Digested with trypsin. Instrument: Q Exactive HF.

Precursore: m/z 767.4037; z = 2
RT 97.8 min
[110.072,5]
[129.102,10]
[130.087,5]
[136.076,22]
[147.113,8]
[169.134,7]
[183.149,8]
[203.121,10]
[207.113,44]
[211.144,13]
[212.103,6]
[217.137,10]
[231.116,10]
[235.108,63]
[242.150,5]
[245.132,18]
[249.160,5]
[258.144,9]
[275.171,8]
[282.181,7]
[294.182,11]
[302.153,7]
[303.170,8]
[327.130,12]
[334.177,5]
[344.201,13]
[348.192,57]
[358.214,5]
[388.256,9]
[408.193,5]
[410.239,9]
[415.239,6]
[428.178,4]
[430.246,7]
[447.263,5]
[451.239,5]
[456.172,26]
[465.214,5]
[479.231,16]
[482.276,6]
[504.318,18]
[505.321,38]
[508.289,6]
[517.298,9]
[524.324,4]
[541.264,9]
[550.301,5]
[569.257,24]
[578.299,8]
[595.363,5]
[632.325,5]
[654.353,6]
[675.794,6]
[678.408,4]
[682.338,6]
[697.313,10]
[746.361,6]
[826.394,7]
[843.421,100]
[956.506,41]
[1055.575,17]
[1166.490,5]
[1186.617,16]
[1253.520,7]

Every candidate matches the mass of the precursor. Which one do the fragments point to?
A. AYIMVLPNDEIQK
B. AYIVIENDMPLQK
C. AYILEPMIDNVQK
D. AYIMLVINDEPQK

A, peptide AYIMVLPNDEIQK.

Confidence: 99%
Peak assignments: 129.10 y1-H2O, 130.09 y1-NH3, 136.08 immonium Y, 147.11 y1, 183.15 int LP-CO, 203.12 int MV-CO, 207.11 a2, 211.14 int LP, 212.10 int PN, 217.14 int IM-CO, 231.12 int MV, 235.11 b2, 242.15 int IQ, 245.13 int IM, 258.14 y2-NH3, 275.17 y2, 327.13 int PND, 344.20 int IMV, 348.19 b3, 388.26 y3, 408.19 int YIM, 451.24 a4, 456.17 int PNDE, 479.23 b4, 517.30 y4, 569.26 int PNDEI, 578.30 b5, 632.33 y5, 697.31 int PNDEIQ, 826.39 y7-NH3, 843.42 y7, 956.51 y8, 1055.58 y9, 1186.62 y10